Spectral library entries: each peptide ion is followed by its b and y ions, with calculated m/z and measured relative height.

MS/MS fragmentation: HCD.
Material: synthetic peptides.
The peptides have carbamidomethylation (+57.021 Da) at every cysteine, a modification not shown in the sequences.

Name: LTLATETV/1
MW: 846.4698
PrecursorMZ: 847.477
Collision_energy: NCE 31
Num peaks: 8
118.086 10 y(1)
215.139 100 b(2)
219.134 71 y(2)
328.223 29 b(3)
348.177 12 y(3)
399.260 56 b(4)
500.308 27 b(5)
629.350 13 b(6)

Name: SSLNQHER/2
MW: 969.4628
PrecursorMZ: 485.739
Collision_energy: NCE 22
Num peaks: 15
175.071 17 b(2)
175.119 15 y(1)
288.155 7 b(3)
304.162 23 y(2)
342.165 29 y(5)++
398.707 100 y(6)++
402.198 9 b(4)
441.220 36 y(3)
442.223 44 y(7)++
530.257 8 b(5)
569.279 34 y(4)
667.316 14 b(6)
683.322 71 y(5)
796.406 35 y(6)
883.438 2 y(7)

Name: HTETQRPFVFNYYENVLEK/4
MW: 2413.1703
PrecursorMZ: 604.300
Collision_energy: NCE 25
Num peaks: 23
147.113 8 y(1)
235.106 6 b(4)++
239.114 3 b(2)
276.155 5 y(2)
299.135 4 b(5)++
389.239 9 y(3)
447.732 6 y(7)++
488.308 4 y(4)
499.246 7 b(8)++
529.264 3 y(8)++
548.780 42 b(9)++
602.351 21 y(5)
622.315 30 b(10)++
679.336 100 b(11)++
731.393 60 y(6)
753.364 7 b(6)
760.868 50 b(12)++
842.399 5 b(13)++
850.417 4 b(7)
894.457 38 y(7)
906.921 4 b(14)++
963.942 4 b(15)++
1057.520 8 y(8)

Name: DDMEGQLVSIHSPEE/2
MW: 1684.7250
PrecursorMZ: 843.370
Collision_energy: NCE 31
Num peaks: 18
148.060 6 y(1)
231.061 30 b(2)
362.102 37 b(3)
374.156 42 y(3)
461.188 31 y(4)
491.144 31 b(4)
548.166 7 b(5)
598.247 55 y(5)
676.224 25 b(6)
711.331 11 y(6)
789.308 36 b(7)
798.363 100 y(7)
888.377 10 b(8)
897.431 53 y(8)
1010.515 49 y(9)
1138.574 11 y(10)
1195.595 51 y(11)
1324.638 11 y(12)

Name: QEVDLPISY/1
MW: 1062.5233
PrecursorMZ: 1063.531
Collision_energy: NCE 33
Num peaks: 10
182.081 5 y(1)
258.108 74 b(2)
269.113 39 y(2)
357.177 51 b(3)
382.197 9 y(3)
472.204 67 b(4)
479.250 100 y(4)
585.288 18 b(5)
592.334 9 y(5)
682.341 10 b(6)

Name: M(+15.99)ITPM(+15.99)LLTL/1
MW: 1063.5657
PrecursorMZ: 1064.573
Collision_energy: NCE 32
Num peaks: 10
233.150 4 y(2)
261.127 44 b(2)
362.174 41 b(3)
459.227 32 b(4)
606.263 17 b(5)
703.406 100 y(6)
719.347 23 b(6)
804.454 13 y(7)
832.431 14 b(7)
933.478 3 b(8)

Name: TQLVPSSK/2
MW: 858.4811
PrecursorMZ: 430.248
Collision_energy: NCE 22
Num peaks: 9
230.114 62 b(2)
321.177 1 y(3)
343.198 17 b(3)
379.724 6 y(7)++
418.230 41 y(4)
442.266 6 b(4)
517.298 25 y(5)
630.382 100 y(6)
758.441 2 y(7)

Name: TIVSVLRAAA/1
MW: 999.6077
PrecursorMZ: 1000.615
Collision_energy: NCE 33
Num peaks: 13
215.139 63 b(2)
314.207 32 b(3)
388.230 20 y(4)
401.239 54 b(4)
500.308 28 b(5)
501.314 14 y(5)
600.383 16 y(6)
613.392 15 b(6)
687.415 11 y(7)
769.493 100 b(7)
840.530 10 b(8)
899.567 8 y(9)
911.567 28 b(9)

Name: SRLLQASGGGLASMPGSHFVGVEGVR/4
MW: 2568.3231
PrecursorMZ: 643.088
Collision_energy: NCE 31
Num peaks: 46
175.119 8 y(1)
244.140 2 b(2)
299.687 2 b(5)++
331.209 6 y(3)
335.206 1 b(6)++
407.233 3 b(8)++
414.219 4 y(12)+++
435.743 3 b(9)++
460.251 4 y(4)
464.254 7 b(10)++
470.309 7 b(4)
500.272 5 y(9)++
520.796 4 b(11)++
543.788 3 y(10)++
556.315 2 b(12)++
572.299 4 y(11)++
598.367 12 b(5)
605.305 2 y(19)+++
616.341 15 y(6)
620.825 100 y(12)++
665.351 4 b(14)++
669.404 12 b(6)
686.346 13 y(13)++
715.410 12 y(7)
729.862 19 y(14)++
742.388 2 b(16)++
756.436 6 b(7)
765.380 35 y(15)++
813.458 6 b(8)
821.922 5 y(16)++
850.433 3 y(17)++
854.433 2 b(18)++
862.478 9 y(8)
870.479 6 b(9)
878.944 2 y(18)++
907.454 7 y(19)++
927.501 30 b(10)
950.970 2 y(20)++
977.502 2 b(20)++
999.537 5 y(9)
1040.585 5 b(11)
1086.569 2 y(10)
1111.622 1 b(12)
1143.591 3 y(11)
1240.643 11 y(12)
1241.653 8 y(25)++

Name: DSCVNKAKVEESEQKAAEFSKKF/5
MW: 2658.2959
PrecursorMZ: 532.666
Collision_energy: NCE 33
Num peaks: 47
166.086 75 y(1)
203.066 67 b(2)
255.158 16 y(4)++
294.181 100 y(2)
328.692 68 y(5)++
352.534 4 y(9)+++
352.655 1 b(6)++
363.097 36 b(3)
393.213 8 y(6)++
395.221 10 y(10)+++
422.276 25 y(3)
428.732 18 y(7)++
438.235 3 y(11)+++
452.221 3 b(8)++
462.165 8 b(4)
464.250 53 y(8)++
467.245 18 y(12)+++
501.755 13 b(9)++
509.308 61 y(4)
528.298 38 y(9)++
553.274 7 y(14)+++
566.277 9 b(10)++
586.297 10 y(15)+++
592.327 17 y(10)++
601.956 8 b(16)+++
625.635 6 b(17)+++
630.798 8 b(11)++
652.674 7 y(17)+++
656.377 27 y(5)
656.848 6 y(11)++
668.649 4 b(18)+++
674.314 10 b(12)++
695.372 11 y(18)+++
700.364 25 y(12)++
733.387 13 y(19)+++
738.835 10 b(13)++
764.886 21 y(13)++
766.409 9 y(20)+++
775.340 12 b(7)
785.419 14 y(6)
802.865 10 b(14)++
829.407 20 y(14)++
856.456 18 y(7)
878.941 10 y(15)++
903.435 5 b(8)
927.493 16 y(8)
1002.504 4 b(9)